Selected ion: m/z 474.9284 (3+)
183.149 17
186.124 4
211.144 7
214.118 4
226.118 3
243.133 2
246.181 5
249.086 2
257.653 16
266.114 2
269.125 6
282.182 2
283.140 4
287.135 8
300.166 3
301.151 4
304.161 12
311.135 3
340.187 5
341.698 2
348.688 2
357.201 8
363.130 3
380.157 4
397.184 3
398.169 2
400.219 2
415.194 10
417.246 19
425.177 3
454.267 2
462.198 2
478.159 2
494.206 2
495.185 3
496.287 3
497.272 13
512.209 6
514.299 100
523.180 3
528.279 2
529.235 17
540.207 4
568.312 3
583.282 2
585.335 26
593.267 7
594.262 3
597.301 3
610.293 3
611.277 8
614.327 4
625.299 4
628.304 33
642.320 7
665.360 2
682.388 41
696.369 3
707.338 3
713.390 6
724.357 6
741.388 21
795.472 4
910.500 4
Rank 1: VNNK(cam)DLPAPIER
Confidence: 55%
Alternative assignments: (cam)-VNNKDLPAPIER, probability 15%
Neutral mass: 1421.763 Da
Identified fragments for the leading candidate:
183.149 17 int(LP-CO)
186.124 4 a(2)
211.144 7 int(LP)
214.118 4 b(2)
226.118 3 ?
243.133 2 int(IE)
246.181 5 ?
249.086 2 ?
257.653 16 y(4)++
266.114 2 ?
269.125 6 ?
282.182 2 int(LPA)
283.140 4 ?
287.135 8 y(2)-NH3
300.166 3 a(3)
301.151 4 int(K(cam)D)
304.161 12 y(2)
311.135 3 b(3)-NH3
340.187 5 int(PIE)
341.698 2 y(6)++
348.688 2 ?
357.201 8 ?
363.130 3 ?
380.157 4 ?
397.184 3 ?
398.169 2 ?
400.219 2 y(3)-NH3
415.194 10 int(NK(cam)D)
417.246 19 y(3)
425.177 3 ?
454.267 2 ?
462.198 2 ?
478.159 2 ?
494.206 2 ?
495.185 3 ?
496.287 3 y(4)-H2O
497.272 13 y(4)-NH3
512.209 6 ?
514.299 100 y(4)
523.180 3 ?
528.279 2 int(NK(cam)DL)
529.235 17 int(NNK(cam)D)
540.207 4 ?
568.312 3 y(5)-NH3
583.282 2 ?
585.335 26 y(5)
593.267 7 ?
594.262 3 ?
597.301 3 ?
610.293 3 b(5)-H2O
611.277 8 b(5)-NH3
614.327 4 ?
625.299 4 ?
628.304 33 b(5)
642.320 7 ?
665.360 2 y(6)-NH3
682.388 41 y(6)
696.369 3 ?
707.338 3 ?
713.390 6 a(6)
724.357 6 b(6)-NH3
741.388 21 b(6)
795.472 4 y(7)
910.500 4 y(8)

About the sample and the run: The protease here was trypsin. MS/MS on Q Exactive, fragmentation by HCD.